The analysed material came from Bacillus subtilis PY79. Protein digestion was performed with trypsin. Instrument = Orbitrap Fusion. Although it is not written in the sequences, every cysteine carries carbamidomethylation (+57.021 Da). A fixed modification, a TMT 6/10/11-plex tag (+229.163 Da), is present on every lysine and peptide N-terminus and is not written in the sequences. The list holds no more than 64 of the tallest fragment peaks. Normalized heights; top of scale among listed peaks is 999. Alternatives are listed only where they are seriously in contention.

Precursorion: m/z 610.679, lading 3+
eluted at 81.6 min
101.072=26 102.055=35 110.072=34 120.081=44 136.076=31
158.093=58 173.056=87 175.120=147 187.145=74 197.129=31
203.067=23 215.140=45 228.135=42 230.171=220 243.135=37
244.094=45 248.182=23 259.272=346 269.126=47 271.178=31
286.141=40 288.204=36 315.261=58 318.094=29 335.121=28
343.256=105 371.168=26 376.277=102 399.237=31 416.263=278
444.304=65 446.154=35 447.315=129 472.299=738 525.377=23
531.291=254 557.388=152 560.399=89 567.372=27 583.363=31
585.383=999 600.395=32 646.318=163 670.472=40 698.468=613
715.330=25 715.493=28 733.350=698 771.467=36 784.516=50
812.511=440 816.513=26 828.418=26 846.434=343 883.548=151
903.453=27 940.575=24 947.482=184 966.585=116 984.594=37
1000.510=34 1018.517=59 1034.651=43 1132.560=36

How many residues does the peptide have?
Residues: 14.

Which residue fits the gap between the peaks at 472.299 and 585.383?
The match is leucine or isoleucine (L/I): gap 113.084, residue mass 113.084.

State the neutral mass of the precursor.
Subtract 1.00728 from the m/z and multiply the result by 3: 1829.015 Da.

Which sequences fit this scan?
IEILNATLSDDQLR
Estimated confidence: 0.99

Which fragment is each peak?
b3 585.383
b2 472.299
y6 733.350
b4 698.468
b5 812.511
y7 846.434
y3 416.263
y4 531.291
intact tag 230.171
y8 947.482
y5 646.318
a3 557.388
b6 883.548
y1 175.120
b7-H2O 966.585
b1 343.256
int(TL-CO) 187.145
a2 444.304
y9 1018.517
y1-NH3 158.093
a1 315.261
a5 784.516
int(TL) 215.140
int(DQ) 244.094
int(LN) 228.135
a4 670.472
b7 984.594
int(EI) 243.135
y2 288.204
y10 1132.560
imm E 102.055
int(SDDQ) 446.154
y9-H2O 1000.510
y2-NH3 271.178
y3-NH3 399.237
int(TL-H2O) 197.129
int(SDD) 318.094
b3-H2O 567.372
y7-H2O 828.418
imm Q 101.072
int(SD) 203.067

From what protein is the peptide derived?
UPF0738 protein YjbL (yjbL, O31610), residues 5 to 18.

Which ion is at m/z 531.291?
The peak at m/z 531.291 is y4: the last 4 residues (DQLR), charge 1+.

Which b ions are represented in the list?
b1, b2, b3, b4, b5, b6 and b7.